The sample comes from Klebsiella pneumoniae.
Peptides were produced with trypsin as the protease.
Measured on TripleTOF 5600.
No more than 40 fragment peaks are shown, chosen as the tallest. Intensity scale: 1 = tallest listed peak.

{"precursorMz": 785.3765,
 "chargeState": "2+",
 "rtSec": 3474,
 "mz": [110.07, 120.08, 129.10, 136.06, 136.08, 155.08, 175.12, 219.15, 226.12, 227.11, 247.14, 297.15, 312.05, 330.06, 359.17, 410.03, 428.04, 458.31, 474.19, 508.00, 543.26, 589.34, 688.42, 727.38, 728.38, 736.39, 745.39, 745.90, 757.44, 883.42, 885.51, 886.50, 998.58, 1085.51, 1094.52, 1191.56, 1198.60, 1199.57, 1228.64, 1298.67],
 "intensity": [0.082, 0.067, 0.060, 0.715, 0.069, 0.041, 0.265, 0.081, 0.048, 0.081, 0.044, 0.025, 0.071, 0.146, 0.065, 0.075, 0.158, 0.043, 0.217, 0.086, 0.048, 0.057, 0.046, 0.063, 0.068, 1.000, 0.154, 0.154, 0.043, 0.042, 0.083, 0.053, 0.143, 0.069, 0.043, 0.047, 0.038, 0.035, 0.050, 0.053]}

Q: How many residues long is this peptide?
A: Peptide length = 13 residues.

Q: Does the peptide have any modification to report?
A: Yes, specifically phosphorylation on S7.

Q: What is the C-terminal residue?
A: It is arginine (R).

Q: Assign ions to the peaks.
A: y1 (175.12), y4 (458.31), y5 (589.34), y6 (688.42), b3 (359.17), b4 (474.19), y7-H3PO4 (757.44), y9-H3PO4 (998.58), y11-H3PO4 (1228.64), b2-NH3 (227.11), b8-H3PO4 (883.42), b10-H3PO4 (1085.51), b10-H3PO4 2+ (543.26), b11-H3PO4 (1198.60), p-H3PO4 2+ (736.39)

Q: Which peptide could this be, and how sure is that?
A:
1. SRDDLQS[Phospho]VMALVR 0.99